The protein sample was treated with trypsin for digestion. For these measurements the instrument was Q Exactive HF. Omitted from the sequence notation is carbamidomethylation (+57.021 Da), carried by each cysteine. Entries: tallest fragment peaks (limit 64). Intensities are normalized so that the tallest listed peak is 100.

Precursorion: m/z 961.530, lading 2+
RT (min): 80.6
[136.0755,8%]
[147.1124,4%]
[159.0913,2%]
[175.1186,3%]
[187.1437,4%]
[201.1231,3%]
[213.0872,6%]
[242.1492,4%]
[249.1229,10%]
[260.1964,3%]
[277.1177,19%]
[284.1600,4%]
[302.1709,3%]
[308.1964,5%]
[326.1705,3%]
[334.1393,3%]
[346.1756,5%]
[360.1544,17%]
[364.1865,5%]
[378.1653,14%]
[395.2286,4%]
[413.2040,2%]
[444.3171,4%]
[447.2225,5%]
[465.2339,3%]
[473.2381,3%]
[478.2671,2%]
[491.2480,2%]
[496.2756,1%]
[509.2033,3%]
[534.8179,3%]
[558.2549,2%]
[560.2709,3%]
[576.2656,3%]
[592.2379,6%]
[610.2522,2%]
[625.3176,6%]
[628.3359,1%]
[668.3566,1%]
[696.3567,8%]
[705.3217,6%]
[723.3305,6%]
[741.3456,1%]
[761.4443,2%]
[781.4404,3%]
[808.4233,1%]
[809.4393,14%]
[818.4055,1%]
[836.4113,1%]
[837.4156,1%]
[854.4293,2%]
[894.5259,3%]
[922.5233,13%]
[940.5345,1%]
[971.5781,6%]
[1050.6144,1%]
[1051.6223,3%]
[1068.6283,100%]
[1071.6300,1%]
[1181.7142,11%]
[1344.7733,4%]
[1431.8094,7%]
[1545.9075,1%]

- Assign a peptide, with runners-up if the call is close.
  FETLSYLPPLSTEALLK
Match confidence: near certain

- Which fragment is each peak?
    147.1124 y1 +K
  260.1964 y2 +L
  444.3171 y4 +AL
  761.4443 y7 +STE
  971.5781 y9 +PL
  1068.6283 y10 +P
  534.8179 y10^2
  1181.7142 y11 +L
  1344.7733 y12 +Y
  1431.8094 y13 +S
  277.1177 b2 +FE
  378.1653 b3 +T
  491.2480 b4 +L
  741.3456 b6 +SY
  854.4293 b7 +L
  1050.6144 y10-H2O
  360.1544 b3-H2O
  473.2381 b4-H2O
  560.2709 b5-H2O
  723.3305 b6-H2O
  836.4113 b7-H2O
  249.1229 a2
  201.1231 int(LS)
  284.1600 int(TLS-H2O)
  302.1709 int(TLS)
  308.1964 int(LPP)
  346.1756 int(LSY-H2O)
  364.1865 int(LSY)
  395.2286 int(PPLS)
  465.2339 int(TLSY)
  496.2756 int(PPLST)
  625.3176 int(PPLSTE)
  136.0755 Imm-Y
  837.4156 b7-H2O+i

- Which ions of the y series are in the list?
  y1, y2, y4, y7, y9, y10, y11, y12 and y13.

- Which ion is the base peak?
  The ion y10 gives the peak at m/z 1068.6283; it corresponds to the last 10 residues (PPLSTEALLK), charge 1+.

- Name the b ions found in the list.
  b2, b3, b4, b6 and b7.

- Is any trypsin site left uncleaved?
  It has none.